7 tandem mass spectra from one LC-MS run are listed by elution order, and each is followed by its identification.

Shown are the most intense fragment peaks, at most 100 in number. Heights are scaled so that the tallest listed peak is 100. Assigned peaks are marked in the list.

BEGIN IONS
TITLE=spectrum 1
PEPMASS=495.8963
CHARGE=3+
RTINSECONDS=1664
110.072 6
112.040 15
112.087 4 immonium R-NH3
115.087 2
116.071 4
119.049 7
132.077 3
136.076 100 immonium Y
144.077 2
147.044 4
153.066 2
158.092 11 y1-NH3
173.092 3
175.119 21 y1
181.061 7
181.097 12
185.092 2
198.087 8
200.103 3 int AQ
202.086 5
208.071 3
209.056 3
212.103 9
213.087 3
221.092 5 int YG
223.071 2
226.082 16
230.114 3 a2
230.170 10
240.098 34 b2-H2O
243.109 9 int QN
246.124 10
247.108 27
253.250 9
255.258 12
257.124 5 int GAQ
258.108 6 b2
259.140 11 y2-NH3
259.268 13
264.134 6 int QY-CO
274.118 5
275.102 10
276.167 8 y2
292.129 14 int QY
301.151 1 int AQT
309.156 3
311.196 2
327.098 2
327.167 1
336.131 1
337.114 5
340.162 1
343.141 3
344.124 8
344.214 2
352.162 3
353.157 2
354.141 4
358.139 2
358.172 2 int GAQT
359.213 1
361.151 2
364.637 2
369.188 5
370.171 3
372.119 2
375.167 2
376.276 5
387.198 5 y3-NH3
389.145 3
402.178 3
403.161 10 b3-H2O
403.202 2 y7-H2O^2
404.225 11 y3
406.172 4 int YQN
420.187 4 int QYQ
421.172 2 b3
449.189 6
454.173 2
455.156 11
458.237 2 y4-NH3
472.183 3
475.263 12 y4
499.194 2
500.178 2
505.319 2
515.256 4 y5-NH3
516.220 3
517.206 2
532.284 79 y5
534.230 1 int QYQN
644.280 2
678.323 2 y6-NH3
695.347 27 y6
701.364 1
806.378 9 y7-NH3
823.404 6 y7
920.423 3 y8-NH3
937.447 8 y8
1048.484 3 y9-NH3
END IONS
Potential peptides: {"[Acetyl]-SQYQNQYGAQTR": "secure"}
Chemical formula: C62H92N20O23; Calculated monoisotopic mass: 1484.6644 Da; Mass error: +1.8 ppm; Backbone bonds with an ion: 10 of 11; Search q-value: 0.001; Source protein: Dehydrin DHN2 (DHN2, P28640); Location: 2-13; Residues the ladder does not order: S1-Q2

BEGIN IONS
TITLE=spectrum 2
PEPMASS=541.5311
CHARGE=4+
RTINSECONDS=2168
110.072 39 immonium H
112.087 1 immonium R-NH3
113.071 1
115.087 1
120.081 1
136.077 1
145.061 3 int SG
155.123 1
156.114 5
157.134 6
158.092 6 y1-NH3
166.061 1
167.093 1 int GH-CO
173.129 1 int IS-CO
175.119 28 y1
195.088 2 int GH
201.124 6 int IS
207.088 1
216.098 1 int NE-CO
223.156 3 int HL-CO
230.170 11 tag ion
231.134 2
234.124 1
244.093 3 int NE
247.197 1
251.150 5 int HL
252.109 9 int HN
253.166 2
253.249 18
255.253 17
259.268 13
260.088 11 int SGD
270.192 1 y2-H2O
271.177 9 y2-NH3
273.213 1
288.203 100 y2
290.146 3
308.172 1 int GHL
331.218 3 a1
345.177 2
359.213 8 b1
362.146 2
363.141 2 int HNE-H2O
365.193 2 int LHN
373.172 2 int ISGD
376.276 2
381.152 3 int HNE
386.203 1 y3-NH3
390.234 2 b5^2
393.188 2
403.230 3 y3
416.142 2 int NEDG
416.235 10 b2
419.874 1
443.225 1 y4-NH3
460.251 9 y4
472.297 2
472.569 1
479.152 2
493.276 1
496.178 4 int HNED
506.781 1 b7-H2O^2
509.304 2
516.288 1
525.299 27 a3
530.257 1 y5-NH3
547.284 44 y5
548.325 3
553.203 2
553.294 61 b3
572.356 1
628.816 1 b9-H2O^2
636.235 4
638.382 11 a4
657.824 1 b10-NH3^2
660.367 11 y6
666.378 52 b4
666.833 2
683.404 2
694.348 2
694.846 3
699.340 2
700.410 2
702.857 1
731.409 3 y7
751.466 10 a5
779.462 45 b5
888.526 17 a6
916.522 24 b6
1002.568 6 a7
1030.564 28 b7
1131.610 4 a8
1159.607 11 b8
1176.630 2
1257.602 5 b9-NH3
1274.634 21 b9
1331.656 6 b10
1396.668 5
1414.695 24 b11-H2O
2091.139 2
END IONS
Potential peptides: {"[TMT6plex]-EGHLLHNEDGTAISGDIR": "secure"}
Chemical formula: C88[13C]4H148N27[15N]O32; Calculated monoisotopic mass: 2162.0919 Da; Mass error: +1.6 ppm; Backbone bonds with an ion: 17 of 17; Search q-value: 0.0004; Residues the ladder does not order: none

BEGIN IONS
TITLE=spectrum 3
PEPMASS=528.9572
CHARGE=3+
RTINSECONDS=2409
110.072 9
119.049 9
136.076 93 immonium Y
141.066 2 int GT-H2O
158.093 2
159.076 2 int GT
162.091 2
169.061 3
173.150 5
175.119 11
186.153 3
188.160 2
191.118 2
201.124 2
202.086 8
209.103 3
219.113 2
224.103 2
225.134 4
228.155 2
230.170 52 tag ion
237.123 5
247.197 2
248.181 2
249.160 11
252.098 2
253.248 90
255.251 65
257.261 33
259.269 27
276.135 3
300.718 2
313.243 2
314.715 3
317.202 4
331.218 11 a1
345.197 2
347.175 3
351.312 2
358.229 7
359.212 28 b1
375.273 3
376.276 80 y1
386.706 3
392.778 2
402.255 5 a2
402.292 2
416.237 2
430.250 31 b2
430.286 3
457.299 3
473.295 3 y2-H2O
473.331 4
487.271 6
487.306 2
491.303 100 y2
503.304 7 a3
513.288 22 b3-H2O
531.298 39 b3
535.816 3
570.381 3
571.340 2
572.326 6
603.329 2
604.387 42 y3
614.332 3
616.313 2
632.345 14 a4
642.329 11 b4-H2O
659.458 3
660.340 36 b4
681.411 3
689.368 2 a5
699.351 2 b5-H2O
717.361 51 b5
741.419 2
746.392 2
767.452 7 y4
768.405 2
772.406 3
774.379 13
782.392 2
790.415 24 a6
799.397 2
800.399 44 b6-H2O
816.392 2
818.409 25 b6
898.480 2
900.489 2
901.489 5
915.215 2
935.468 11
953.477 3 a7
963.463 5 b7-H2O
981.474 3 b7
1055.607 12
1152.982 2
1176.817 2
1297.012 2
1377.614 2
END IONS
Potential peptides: {"[TMT6plex]-EATEGTYIDK[TMT6plex]": "secure"}
Chemical formula: C64[13C]8H115N13[15N]2O24; Calculated monoisotopic mass: 1583.8448 Da; Mass error: +3.1 ppm; Backbone bonds with an ion: 9 of 9; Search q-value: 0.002; Source protein: Small ribosomal subunit protein uS17 (KIW84_041186, A0A9D4X9J8); Location: 256-265; Residues the ladder does not order: none

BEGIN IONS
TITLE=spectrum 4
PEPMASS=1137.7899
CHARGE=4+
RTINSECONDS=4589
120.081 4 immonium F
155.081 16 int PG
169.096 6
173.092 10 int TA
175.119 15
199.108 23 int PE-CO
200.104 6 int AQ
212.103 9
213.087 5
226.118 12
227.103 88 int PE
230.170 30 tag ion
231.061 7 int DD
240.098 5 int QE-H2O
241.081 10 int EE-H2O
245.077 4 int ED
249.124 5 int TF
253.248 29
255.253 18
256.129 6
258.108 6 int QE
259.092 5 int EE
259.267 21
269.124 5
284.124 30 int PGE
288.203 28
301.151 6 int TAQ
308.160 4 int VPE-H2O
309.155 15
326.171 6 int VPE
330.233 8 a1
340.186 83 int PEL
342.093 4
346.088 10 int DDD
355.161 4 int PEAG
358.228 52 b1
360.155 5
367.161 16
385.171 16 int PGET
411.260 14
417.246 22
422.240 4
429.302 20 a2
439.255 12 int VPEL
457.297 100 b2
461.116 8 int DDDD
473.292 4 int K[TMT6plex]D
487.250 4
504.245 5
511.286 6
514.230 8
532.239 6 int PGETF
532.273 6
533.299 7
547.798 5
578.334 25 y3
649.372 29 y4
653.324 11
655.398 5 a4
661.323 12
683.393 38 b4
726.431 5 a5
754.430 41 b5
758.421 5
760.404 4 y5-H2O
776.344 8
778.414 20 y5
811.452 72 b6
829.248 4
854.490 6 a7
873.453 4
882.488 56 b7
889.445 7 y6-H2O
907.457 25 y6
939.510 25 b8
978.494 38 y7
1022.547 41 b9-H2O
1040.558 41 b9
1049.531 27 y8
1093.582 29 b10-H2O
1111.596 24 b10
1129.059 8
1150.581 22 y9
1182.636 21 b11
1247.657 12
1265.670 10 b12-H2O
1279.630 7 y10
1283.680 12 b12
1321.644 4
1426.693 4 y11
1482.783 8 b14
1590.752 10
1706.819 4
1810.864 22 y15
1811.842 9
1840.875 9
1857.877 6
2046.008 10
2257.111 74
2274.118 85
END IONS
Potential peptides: {"[TMT6plex]-QVPEAGAGTAATAQEEDDDDVPELVPGETFETAAEEAK[TMT6plex]DS": "secure"}
Chemical formula: C186[13C]8H301N45[15N]2O78; Calculated monoisotopic mass: 4547.1241 Da; Mass error: +1.4 ppm; Backbone bonds with an ion: 22 of 39; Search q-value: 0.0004; Source protein: Nascent polypeptide-associated complex subunit beta (KIW84_074233, A0A9D4ZZN2); Location: 122-161; Residues the ladder does not order: P3-E4, A13-Q14, E15-V25, P26-T29, K38-S40

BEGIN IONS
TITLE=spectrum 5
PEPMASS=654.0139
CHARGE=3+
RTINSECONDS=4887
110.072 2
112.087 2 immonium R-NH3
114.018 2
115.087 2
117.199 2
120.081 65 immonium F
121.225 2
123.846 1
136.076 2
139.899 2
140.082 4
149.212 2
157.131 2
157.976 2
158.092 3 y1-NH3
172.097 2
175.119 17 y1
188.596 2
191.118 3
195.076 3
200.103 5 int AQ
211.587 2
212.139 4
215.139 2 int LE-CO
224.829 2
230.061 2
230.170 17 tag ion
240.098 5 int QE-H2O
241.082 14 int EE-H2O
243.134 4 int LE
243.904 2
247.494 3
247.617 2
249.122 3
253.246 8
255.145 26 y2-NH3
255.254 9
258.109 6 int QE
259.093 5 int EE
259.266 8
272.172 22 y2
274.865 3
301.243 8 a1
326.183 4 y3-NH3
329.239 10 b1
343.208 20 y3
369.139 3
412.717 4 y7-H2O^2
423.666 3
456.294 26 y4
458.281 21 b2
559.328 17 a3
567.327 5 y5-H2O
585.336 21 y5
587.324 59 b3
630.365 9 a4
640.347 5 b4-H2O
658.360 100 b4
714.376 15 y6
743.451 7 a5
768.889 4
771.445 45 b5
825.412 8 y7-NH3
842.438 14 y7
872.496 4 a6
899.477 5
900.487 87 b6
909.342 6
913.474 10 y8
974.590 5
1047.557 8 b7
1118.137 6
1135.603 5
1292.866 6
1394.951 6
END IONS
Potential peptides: {"[TMT6plex]-VEEALEFAQEELAPR": "secure"}
Chemical formula: C84[13C]4H139N20[15N]O29; Calculated monoisotopic mass: 1959.0152 Da; Mass error: +2.4 ppm; Backbone bonds with an ion: 14 of 14; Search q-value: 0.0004; Source protein: Glucose-induced degradation complex subunit (KIW84_015492, A0A9D5BQH2); Location: 132-146; Residues the ladder does not order: none

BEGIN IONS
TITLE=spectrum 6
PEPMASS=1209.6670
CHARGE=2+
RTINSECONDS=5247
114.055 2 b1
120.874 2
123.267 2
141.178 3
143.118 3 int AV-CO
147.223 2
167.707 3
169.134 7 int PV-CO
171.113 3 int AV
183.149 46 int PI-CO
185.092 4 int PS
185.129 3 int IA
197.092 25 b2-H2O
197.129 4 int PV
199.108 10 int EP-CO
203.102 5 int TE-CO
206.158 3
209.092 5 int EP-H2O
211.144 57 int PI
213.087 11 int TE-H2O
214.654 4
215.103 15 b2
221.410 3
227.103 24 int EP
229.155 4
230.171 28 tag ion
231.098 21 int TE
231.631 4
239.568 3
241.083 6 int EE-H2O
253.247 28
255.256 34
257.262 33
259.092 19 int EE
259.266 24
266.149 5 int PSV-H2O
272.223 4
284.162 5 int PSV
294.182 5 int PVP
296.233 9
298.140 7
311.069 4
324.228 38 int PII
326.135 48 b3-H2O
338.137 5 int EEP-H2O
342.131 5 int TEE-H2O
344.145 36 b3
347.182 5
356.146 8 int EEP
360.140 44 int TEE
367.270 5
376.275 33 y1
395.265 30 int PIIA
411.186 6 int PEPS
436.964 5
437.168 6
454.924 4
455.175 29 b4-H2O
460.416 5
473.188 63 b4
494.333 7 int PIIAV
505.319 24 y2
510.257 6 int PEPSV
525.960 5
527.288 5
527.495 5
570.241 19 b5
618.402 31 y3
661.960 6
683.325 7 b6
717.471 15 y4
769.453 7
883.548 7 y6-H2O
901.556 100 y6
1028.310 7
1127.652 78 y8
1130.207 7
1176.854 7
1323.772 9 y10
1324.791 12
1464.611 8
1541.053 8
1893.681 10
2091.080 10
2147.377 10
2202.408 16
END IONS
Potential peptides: {"[Acetyl]-ATEEPIIAVEPVPEPSVLEK[TMT6plex]": "secure"}
Chemical formula: C107[13C]4H181N22[15N]O36; Calculated monoisotopic mass: 2417.3144 Da; Mass error: +2.1 ppm; Backbone bonds with an ion: 13 of 19; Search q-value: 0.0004; Source protein: Histone H1 subtype 5 (His5, G8YZG9); Location: 2-21; Residues the ladder does not order: I7-E10, P11-V12, P13-E14, P15-S16

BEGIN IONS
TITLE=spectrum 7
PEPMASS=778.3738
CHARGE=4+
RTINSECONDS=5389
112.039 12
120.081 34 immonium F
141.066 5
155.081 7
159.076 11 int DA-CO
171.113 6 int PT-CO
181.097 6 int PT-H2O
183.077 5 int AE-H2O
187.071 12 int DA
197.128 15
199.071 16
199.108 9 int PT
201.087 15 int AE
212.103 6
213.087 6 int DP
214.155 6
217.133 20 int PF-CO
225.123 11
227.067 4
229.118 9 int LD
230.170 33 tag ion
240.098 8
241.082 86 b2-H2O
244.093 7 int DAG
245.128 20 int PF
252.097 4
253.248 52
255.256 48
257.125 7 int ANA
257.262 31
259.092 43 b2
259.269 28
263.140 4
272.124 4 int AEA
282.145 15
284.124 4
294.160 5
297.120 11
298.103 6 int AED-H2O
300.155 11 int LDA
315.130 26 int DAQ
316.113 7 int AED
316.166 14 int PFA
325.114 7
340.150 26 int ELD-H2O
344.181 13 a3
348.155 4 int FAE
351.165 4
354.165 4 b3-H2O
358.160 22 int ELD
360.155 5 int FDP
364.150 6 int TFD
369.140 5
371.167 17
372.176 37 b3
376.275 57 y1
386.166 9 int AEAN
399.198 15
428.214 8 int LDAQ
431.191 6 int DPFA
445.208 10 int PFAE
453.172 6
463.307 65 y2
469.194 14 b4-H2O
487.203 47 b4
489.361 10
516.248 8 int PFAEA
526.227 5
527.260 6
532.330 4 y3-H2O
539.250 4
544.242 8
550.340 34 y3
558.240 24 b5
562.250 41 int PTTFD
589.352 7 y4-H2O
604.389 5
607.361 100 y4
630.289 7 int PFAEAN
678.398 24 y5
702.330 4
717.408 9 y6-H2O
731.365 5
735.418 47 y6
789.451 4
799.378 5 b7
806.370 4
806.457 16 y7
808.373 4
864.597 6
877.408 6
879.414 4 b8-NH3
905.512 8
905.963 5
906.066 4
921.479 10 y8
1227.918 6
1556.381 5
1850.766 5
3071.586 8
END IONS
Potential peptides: {"[Acetyl]-SELDAQIPTTFDPFAEANAEDAGAGSSK[TMT6plex]": "probable"}
Chemical formula: C131[13C]4H205N32[15N]O51; Calculated monoisotopic mass: 3109.4567 Da; Mass error: +3.0 ppm; Backbone bonds with an ion: 13 of 27; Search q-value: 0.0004; Source protein: Protein translation factor SUI1, variant 2 (KIW84_057034, A0A9D4X2J1); Location: 2-29; Residues the ladder does not order: S1-E2, Q6-I7, P8-E20

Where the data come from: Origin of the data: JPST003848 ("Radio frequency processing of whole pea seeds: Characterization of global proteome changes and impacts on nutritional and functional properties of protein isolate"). The sample was prepared from Lathyrus oleraceus subsp. oleraceus. The sample: material: seed protein isolate. Proteolysis: trypsin. Spectrometer: Q Exactive.